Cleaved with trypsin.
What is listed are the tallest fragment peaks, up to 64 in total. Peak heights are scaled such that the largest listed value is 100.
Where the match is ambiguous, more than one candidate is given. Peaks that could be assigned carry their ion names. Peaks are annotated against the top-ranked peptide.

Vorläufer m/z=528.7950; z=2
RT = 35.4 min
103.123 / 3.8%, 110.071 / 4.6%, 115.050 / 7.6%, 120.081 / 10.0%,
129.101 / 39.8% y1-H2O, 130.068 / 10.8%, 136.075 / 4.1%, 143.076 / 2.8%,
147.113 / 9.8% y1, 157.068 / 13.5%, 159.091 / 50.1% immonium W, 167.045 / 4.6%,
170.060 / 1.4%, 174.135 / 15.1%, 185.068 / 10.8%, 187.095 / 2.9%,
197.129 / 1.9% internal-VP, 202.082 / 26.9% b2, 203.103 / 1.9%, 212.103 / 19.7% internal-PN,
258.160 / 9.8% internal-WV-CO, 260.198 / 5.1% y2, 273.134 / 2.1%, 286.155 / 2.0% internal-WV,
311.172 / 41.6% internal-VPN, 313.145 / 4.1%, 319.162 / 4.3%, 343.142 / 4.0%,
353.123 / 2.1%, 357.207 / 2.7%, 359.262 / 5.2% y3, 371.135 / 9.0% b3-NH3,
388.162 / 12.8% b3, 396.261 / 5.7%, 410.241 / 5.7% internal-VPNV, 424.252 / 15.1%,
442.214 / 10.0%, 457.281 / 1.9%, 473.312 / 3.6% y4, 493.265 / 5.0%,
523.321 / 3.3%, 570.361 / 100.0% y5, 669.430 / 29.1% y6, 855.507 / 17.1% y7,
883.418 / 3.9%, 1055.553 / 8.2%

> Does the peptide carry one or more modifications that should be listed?
Negative.

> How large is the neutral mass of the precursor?
It comes to 1055.575 Da, via (m/z − 1.00728) × 2.

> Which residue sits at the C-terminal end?
That is lysine (K).

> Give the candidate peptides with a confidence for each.
- SNWVPNVIK: confident, 99%

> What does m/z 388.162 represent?
What appears at m/z 388.162 is b3, namely the first 3 residues (SNW), charge 1+.

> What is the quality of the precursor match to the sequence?
The calculated m/z comes out at 528.7955, for an error of -0.9 ppm.

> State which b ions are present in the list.
b2 and b3.

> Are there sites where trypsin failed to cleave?
Count: 0.